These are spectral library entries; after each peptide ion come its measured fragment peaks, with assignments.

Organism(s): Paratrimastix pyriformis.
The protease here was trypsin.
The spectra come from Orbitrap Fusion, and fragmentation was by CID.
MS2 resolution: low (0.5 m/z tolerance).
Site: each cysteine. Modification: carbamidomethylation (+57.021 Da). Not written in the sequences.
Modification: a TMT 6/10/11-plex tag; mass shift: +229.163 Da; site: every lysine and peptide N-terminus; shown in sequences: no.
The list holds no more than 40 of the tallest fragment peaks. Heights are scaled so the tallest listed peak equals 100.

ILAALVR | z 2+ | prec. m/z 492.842
[142.09,2%]
[158.07,6%] (y1-NH3)
[173.22,2%]
[175.12,40%] (y1)
[185.13,2%]
[188.21,2%]
[230.18,34%]
[257.20,12%] (y2-NH3)
[274.18,3%] (y2)
[315.30,18%] (a1)
[342.20,2%]
[343.27,31%] (b1)
[356.27,2%]
[370.26,4%] (y3-NH3)
[387.23,2%] (y3)
[456.31,17%] (b2)
[458.31,7%] (y4)
[469.69,2%]
[470.80,1%]
[471.82,4%]
[483.81,19%] (precursor-H2O²⁺)
[527.33,17%] (b3)
[529.33,19%] (y5)
[598.43,67%] (b4)
[642.36,63%] (y6)
[643.38,6%] (y6+i)
[683.45,4%] (a5)
[710.67,4%]
[711.43,100%] (b5)
[712.60,8%] (b5+i)
[755.52,19%]
[782.54,4%] (a6)
[809.46,2%]
[810.64,56%] (b6)
[812.90,2%]
[826.51,15%]
[827.50,16%]
[828.51,39%]
[829.55,44%]
[830.66,20%]
Assignment confidence: fairly confident, 95%

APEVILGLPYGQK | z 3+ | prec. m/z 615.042
[233.10,3%]
[261.14,2%]
[318.23,3%]
[370.32,5%]
[376.25,8%] (y1)
[402.58,2%]
[411.41,83%] (y5²⁺)
[417.95,4%]
[426.93,12%] (b6²⁺)
[446.14,3%]
[455.39,100%] (b7²⁺)
[456.69,2%]
[468.00,6%] (y6²⁺)
[496.18,6%] (y7²⁺)
[496.97,3%]
[504.35,6%] (y2)
[511.95,59%] (b8²⁺)
[512.94,3%]
[552.91,3%] (y8²⁺)
[560.31,4%] (b9²⁺)
[561.28,12%] (y3)
[562.39,4%] (y3+i)
[606.29,3%]
[626.25,3%] (b4)
[642.08,3%] (b10²⁺)
[670.65,3%]
[724.35,3%] (y4)
[725.44,2%]
[734.33,2%]
[739.43,6%] (b5)
[740.64,2%]
[820.65,2%]
[821.44,69%] (y5)
[822.62,34%] (y5+i)
[852.60,5%] (b6)
[909.53,17%] (b7)
[910.57,7%] (b7+i)
[991.55,2%] (y7)
[1022.67,27%] (b8)
[1023.86,21%] (b8+i)
Assignment confidence: confident, 99%

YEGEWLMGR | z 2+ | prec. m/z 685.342
[230.21,16%]
[376.32,16%]
[393.26,21%] (b1)
[447.32,13%]
[504.22,23%] (b2-H2O)
[522.16,38%] (b2)
[561.56,16%]
[579.18,12%] (b3)
[611.19,58%]
[619.56,17%]
[644.52,12%]
[662.42,92%] (y5)
[664.17,17%]
[665.25,18%]
[667.46,16%]
[669.01,12%]
[672.67,21%]
[673.48,12%]
[674.32,34%]
[676.52,100%] (precursor-H2O²⁺)
[678.66,20%]
[705.34,22%]
[708.25,78%] (b4)
[725.92,17%]
[730.39,32%]
[740.26,34%]
[848.33,56%] (y7)
[894.45,52%] (b5)
[939.73,18%]
[949.50,15%]
[977.40,42%] (y8)
[1007.56,58%] (b6)
[1138.61,28%] (b7)
[1140.47,21%]
[1195.69,23%] (b8)
[1211.54,26%]
[1212.57,65%]
[1213.66,25%]
[1214.63,32%]
[1215.67,24%]
Assignment confidence: confident, 99%

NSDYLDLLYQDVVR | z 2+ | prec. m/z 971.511
[344.27,16%] (b1)
[373.29,17%] (y3)
[546.19,69%] (b3)
[547.20,20%] (b3+i)
[709.16,19%] (b4)
[779.27,20%] (y6)
[780.12,14%]
[899.56,29%]
[900.77,38%]
[901.69,27%]
[902.59,20%]
[937.36,75%] (b6)
[938.48,76%]
[939.88,16%]
[943.60,24%]
[944.52,25%]
[951.04,17%]
[954.47,17%]
[963.27,68%] (precursor-NH3²⁺)
[999.48,24%]
[1000.62,28%]
[1005.50,77%] (y8)
[1006.63,100%]
[1040.52,14%]
[1041.45,18%]
[1042.33,44%]
[1043.47,45%]
[1044.44,31%]
[1050.56,21%] (b7)
[1051.56,22%]
[1121.54,20%]
[1163.62,23%] (b8)
[1164.70,25%]
[1396.85,26%] (y11)
[1397.88,74%]
[1570.85,27%]
[1599.89,23%]
[1786.81,14%]
[1787.94,25%]
[1788.99,23%]
Assignment confidence: confident, 99%

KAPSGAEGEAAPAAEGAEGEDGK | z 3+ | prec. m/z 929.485
[433.29,11%] (y2)
[548.27,5%] (y3)
[550.45,9%] (b7²⁺)
[629.52,4%]
[643.53,23%] (b9²⁺)
[671.58,3%]
[679.09,43%] (b10²⁺)
[680.51,30%] (y12²⁺)
[700.56,4%]
[714.70,100%] (b11²⁺)
[716.58,3%]
[734.34,14%] (y5)
[735.46,5%] (y5+i)
[798.72,13%] (b13²⁺)
[833.91,6%] (b14²⁺)
[834.56,8%]
[863.37,6%] (y6)
[864.43,3%] (y6+i)
[898.83,23%] (b15²⁺)
[962.88,7%]
[991.56,14%] (y8)
[992.60,6%] (y8+i)
[1027.47,18%] (b18²⁺)
[1120.66,12%] (y9)
[1121.81,5%] (y9+i)
[1178.03,13%] (b21²⁺)
[1191.60,4%] (y10)
[1192.59,2%] (y10+i)
[1285.85,2%] (b9)
[1316.58,2%]
[1356.86,4%] (b10)
[1357.84,3%] (b10+i)
[1359.71,29%] (y12)
[1360.75,23%] (y12+i)
[1361.69,4%]
[1427.82,15%] (b11)
[1428.84,13%] (b11+i)
[1429.93,3%]
[1430.83,3%]
[1431.78,3%]
Assignment confidence: confident, 99%